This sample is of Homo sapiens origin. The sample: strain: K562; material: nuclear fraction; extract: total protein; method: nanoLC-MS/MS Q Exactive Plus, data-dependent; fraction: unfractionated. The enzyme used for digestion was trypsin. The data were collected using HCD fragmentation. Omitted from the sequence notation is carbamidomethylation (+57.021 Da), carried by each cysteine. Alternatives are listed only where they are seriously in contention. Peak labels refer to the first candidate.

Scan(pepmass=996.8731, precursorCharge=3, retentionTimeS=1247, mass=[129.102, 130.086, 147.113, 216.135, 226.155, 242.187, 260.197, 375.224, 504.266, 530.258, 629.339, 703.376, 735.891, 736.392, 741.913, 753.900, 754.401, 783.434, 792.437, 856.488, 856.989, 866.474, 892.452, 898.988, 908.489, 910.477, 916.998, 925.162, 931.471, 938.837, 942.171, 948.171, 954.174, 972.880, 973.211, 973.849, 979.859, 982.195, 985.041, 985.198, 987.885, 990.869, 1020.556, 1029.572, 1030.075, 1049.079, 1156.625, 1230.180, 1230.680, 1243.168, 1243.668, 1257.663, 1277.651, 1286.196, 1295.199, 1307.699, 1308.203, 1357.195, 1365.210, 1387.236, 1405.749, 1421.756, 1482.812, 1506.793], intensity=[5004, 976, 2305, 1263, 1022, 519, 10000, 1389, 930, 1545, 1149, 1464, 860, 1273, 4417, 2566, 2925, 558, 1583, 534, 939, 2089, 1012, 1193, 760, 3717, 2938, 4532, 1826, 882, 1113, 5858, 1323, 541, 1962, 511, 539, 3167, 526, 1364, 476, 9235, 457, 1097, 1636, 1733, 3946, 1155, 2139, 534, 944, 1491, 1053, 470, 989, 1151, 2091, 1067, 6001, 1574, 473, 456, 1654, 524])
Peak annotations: [(147.11, "y1 +K"), (260.20, "y2 +I"), (375.22, "y3 +D"), (504.27, "y4 +E"), (931.47, "y9"), (1156.63, "y11 +PK"), (1257.66, "y12 +T"), (629.34, "y12++"), (1482.81, "y14 +PK"), (741.91, "y14++"), (792.44, "y15++ +T"), (856.49, "y16++ +K"), (985.04, "y18++ +QE"), (1049.08, "y19++ +K"), (1230.18, "y22++ +SFK"), (1387.24, "y25++ +GQE"), (925.16, "y25+++"), (216.14, "b2 +SK"), (530.26, "b5 +GQE"), (892.45, "b8 +SFK"), (1020.56, "b9 +K"), (1277.65, "b11 +QE"), (1405.75, "b12 +K"), (703.38, "b12++"), (1506.79, "b13 +T"), (753.90, "b13++"), (866.47, "b15++ +PK"), (917.00, "b16++ +T"), (1029.57, "b18++ +PK"), (1243.17, "b23++"), (1307.70, "b24++ +E"), (1365.21, "b25++ +D"), (1421.76, "b26++ +I"), (129.10, "y1-H2O"), (130.09, "y1-NH3"), (242.19, "y2-H2O"), (783.43, "y15-H2O++"), (1286.20, "y23-NH3++"), (908.49, "b16-NH3++"), (990.87, "precursor-H2O+++"), (226.16, "int PK"), (754.40, "b13++ isotope"), (856.99, "y16++ isotope"), (1030.08, "b18++ isotope"), (1230.68, "y22++ isotope"), (1243.67, "b23++ isotope"), (1308.20, "b24++ isotope")]
Hits:
  SKGQESFKKQEKTPKTPKGPSSVEDIK: 99%
Modifications: none
Elemental formula: C130H218N36O44
Monoisotopic mass: 2987.5928 Da
Mass error: +1.6 ppm
Share of listed intensity explained: 78%
Protein: Nucleophosmin (NPM1, P06748)
Residues: 222-248
Species: Homo sapiens
Neutral mass: 2987.597 Da
Order not shown by the fragments: S1-K2, G3-E5, S6-K8, Q10-E11, P14-K15, P17-K18, G19-V23